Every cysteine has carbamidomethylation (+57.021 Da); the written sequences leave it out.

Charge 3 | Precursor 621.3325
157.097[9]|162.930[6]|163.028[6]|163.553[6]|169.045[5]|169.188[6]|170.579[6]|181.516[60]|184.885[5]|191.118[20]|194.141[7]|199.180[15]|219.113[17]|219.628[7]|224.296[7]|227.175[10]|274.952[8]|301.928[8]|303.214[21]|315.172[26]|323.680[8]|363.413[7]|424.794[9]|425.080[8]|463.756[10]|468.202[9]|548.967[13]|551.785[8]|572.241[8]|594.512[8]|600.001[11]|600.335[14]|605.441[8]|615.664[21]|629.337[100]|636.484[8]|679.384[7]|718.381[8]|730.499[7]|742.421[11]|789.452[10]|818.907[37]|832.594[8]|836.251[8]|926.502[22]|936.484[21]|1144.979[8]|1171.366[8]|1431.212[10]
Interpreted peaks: 303.214: y2 +KR | 629.337: y5 +PND | 315.172: y5++ | 742.421: y6 +I | 926.502: y8 +PS | 463.756: y8++ | 219.113: b2 +AF | 789.452: b7 | 936.484: b8 +M[+15.9949] | 551.785: b10-H2O++ | 191.118: a2 | 600.001: precursor-CH4SO+++ | 615.664: precursor-NH3+++ | 600.335: precursor-CH4SO+++ M+1
Ranking:
  AFIKLESM[+15.9949]PSIPNDKR (very likely, 90%)
Mods: oxidation on M8 | Explained intensity: 47% | Cleavages seen: 6 of 15 | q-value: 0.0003 | From protein: Intraflagellar transport protein 121 (CHLRE_11g475000v5, A8JFR3) | Protein positions: 1087-1102 | Residues the ladder does not order: A1-F2, I3-S7, P9-S10, P12-D14, K15-R16

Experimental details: Organism: Chlamydomonas reinhardtii. The sample: strain: CC-4422 (dhc1b-3, mt+); genotype: dhc1b-3 temperature-sensitive dynein-2 heavy chain mutant; material: cilia; treatment: 34 °C for 10 hours, in situ DSSO cross-linking; medium: Tris-acetate-phosphate (TAP); extract: DSSO cross-linked peptides, size exclusion chromatography fraction; fraction: SEC C4. Enzyme used for proteolysis: trypsin. Instrument: Orbitrap Eclipse.